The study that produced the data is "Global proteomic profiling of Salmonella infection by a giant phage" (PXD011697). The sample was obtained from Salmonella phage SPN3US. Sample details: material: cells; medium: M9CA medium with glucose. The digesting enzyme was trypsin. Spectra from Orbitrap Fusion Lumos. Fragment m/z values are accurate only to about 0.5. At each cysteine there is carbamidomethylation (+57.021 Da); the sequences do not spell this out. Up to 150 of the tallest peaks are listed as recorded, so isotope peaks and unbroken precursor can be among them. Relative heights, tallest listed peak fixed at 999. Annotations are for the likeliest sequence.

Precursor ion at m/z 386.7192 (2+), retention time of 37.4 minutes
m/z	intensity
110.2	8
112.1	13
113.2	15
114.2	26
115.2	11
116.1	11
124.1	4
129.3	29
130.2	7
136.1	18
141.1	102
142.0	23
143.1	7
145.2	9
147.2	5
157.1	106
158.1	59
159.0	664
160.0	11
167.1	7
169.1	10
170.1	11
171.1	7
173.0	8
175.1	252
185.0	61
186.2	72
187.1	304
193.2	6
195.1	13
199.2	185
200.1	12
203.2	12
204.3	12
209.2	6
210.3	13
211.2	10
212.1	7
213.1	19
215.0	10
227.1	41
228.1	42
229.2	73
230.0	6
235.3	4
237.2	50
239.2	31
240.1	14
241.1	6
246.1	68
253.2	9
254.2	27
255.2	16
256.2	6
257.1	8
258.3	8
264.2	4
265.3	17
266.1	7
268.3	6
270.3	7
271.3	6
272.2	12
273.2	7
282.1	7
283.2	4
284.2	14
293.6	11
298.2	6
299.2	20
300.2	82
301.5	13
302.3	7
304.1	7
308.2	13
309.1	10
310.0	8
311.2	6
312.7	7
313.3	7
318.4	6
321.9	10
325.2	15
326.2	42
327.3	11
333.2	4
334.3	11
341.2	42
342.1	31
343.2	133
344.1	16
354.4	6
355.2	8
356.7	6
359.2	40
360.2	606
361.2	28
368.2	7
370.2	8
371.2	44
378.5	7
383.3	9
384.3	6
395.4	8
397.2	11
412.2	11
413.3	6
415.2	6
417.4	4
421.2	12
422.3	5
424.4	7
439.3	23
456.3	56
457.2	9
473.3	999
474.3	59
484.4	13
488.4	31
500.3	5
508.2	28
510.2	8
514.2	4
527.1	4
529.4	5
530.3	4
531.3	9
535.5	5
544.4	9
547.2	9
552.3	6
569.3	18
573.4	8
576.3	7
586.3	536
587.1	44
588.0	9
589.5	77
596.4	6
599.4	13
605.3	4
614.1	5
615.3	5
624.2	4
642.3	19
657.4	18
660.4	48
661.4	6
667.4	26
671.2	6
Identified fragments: y1 = 175.1, y2 = 246.1, y3 = 360.2, y4 = 473.3, y4^2 = 237.2, y5 = 586.3, b2 = 187.1, b3 = 300.2, y1-18 = 157.1, y2-18 = 228.1, y2-17 = 229.2, y3-17 = 343.2, y4-17 = 456.3, a2 = 159.0, y3 M+1 = 361.2, y4-17 M+1 = 457.2, y4 M+1 = 474.3, y5 M+1 = 587.1
Proposed peptides: {"DALINAR": "99%"}
Modifications: none
Chemical formula: C32H57N11O11
Calculated monoisotopic mass: 771.4239 Da
Share of listed intensity explained: 67%
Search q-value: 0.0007
Observed mass: 771.424 Da
Residues whose order the peaks leave open: D1-A2